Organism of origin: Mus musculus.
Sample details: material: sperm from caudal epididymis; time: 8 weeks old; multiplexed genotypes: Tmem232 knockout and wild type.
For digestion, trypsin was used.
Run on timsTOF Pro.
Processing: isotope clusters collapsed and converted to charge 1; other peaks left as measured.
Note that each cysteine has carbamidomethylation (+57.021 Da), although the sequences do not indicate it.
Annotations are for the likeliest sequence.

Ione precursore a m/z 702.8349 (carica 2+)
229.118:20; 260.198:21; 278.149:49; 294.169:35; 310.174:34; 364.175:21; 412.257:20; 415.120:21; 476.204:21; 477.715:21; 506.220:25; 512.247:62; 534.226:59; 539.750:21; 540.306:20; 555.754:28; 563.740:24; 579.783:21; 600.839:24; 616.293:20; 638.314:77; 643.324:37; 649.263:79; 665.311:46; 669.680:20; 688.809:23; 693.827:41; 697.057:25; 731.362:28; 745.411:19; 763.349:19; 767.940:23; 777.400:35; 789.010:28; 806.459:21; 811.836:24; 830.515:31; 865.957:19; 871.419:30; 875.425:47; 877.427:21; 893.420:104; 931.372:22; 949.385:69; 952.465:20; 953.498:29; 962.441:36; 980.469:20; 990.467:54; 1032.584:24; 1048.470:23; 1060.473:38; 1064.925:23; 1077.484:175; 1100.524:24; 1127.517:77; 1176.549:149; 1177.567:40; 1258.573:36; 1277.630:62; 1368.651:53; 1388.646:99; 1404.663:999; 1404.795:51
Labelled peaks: y2 (278.149), y4 (512.247), y5 (649.263), y7 (875.425), y8 (990.467), y9 (1077.484), y10 (1176.549), y11^2 (638.314), b2 (229.118), b6 (643.324), b8 (893.420), b9 (980.469), b10 (1127.517), b11 (1258.573), y9-NH3 (1060.473), y10-H2O^2 (579.783), b3-H2O (310.174), b9-H2O (962.441), prec-H2O^2 (693.827), prec (1404.663)
Leading candidate: EVVSDLIDSFMK and a sodium ion in place of a proton (+21.982 Da), position not fixed by the fragments
Estimated probability: 90%
Protein's organism: Mus musculus; Measured neutral mass: 1403.655 Da